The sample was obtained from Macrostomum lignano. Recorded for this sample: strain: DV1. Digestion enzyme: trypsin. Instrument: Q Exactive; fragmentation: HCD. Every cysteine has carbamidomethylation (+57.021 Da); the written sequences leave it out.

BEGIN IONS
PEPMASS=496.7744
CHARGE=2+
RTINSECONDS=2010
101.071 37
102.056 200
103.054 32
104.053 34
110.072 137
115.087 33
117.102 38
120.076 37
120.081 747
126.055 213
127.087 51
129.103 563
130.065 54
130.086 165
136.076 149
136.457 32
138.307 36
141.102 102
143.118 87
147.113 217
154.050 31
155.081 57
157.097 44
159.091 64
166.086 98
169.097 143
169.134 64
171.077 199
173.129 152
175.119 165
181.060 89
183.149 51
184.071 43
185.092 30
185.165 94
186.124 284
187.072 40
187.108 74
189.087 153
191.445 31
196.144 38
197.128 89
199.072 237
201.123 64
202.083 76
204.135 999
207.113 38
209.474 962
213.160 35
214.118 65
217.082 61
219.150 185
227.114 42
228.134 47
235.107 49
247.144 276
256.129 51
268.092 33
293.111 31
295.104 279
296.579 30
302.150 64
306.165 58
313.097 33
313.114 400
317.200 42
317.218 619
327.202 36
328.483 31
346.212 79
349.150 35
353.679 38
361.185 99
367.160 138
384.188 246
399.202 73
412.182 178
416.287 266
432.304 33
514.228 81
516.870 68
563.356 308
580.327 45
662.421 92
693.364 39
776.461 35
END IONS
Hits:
1. ESNVFVIGK	almost certain
Elemental formula: C45H73N11O14
Monoisotopic mass: 991.5338 Da
Precursor error: +0.4 ppm
Intensity explained: 56%
Backbone bonds with an ion: 7 of 8
Observed mass: 991.534 Da
Stretches of unproven order: E1-S2
Assignments:
204.14: y2+
120.08: imm F
317.22: y3+
129.10: y1-H2O+
313.11: b3-H2O+
563.36: y5+
186.12: y2-H2O+
247.14: int(VF)
416.29: y4+
199.07: b2-H2O+
147.11: y1+
102.06: a1+
219.15: int(VF-CO)
412.18: b4-H2O+
130.09: y1-NH3+
189.09: a2+
361.19: int(NVF)
185.17: int(VI-CO)
662.42: y6+
346.21: int(VFV)
202.08: int(SN)
187.11: y2-NH3+
214.12: int(NV)
217.08: b2+
184.07: int(SN-H2O)
213.16: int(VI)
776.46: y7+